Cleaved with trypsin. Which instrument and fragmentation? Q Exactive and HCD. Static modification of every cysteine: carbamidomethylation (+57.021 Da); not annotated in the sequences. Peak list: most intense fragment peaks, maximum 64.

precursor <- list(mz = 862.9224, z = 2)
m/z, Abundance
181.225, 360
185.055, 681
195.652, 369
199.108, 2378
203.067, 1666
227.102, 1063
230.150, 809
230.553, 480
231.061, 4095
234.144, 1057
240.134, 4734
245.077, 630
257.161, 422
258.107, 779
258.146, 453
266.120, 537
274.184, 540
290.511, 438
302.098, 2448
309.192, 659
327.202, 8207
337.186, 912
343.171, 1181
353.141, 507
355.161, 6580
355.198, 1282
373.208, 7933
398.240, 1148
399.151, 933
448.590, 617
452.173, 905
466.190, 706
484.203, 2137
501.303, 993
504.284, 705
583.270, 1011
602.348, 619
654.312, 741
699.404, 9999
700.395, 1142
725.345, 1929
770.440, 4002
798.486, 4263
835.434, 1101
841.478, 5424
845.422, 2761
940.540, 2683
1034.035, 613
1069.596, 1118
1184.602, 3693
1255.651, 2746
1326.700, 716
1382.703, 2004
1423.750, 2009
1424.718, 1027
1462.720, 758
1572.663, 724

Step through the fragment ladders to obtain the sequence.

The neutral mass calculated from the precursor m/z 862.9224 and charge 2+ is 1723.830 Da.

With water plus a proton (19.018) as the starting point, the y ladder from the C-terminus reads:
y(n) 373.208: +354.190 = a stretch of undetermined residues
y(n) 501.303: +128.095 = K
y(n) 602.348: +101.045 = T
y(n) 699.404: +97.056 = P
y(n) 770.440: +71.036 = A
y(n) 841.478: +71.038 = A
y(n) 940.540: +99.062 = V
y(n) 1069.596: +129.056 = E
y(n) 1255.651: +186.055 = a gap consistent with A + D, or E + G
y(n) 1326.700: +71.049 = A
y(n) 1423.750: +97.050 = P
From: last y ion; to: whole peptide (MH+); difference: 301.09 = a gap consistent with D + W

b-ion ladder, read starting at the N-terminus, from a single proton (1.007):
b2 231.061: +230.054 = a mass that would fit D + D
b3 302.098: +71.037 = A
b4 399.151: +97.053 = P

From these steps alone: [230.054]APA[186.055]EVAAPTK[354.190].

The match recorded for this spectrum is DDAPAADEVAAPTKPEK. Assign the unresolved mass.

DD weighs 230.054, for the gap of 230.054.
AD weighs 186.064, for the gap of 186.055.
PEK weighs 354.190, for the gap of 354.190.
Peptide mass: 1723.826 Da (calculated).

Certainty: firm, 99%
Peak labels:
* 373.208 = y3
* 501.303 = y4
* 602.348 = y5
* 699.404 = y6
* 770.440 = y7
* 841.478 = y8
* 940.540 = y9
* 1069.596 = y10
* 1255.651 = y12
* 1326.700 = y13
* 1423.750 = y14
* 231.061 = b2
* 302.098 = b3
* 399.151 = b4
* 725.345 = b15^2+
* 258.146 = y2-H2O
* 355.198 = y3-H2O
* 452.173 = b5-H2O
* 203.067 = a2
* 199.108 = internal PT
* 227.102 = internal PE
* 230.150 = internal TK
* 240.134 = internal APA
* 245.077 = internal DE
* 258.107 = internal AAD
* 309.192 = internal PTK-H2O
* 327.202 = internal PTK
* 355.161 = internal DAPA
* 398.240 = internal APTK
* 484.203 = internal PAADE
* 583.270 = internal PAADEV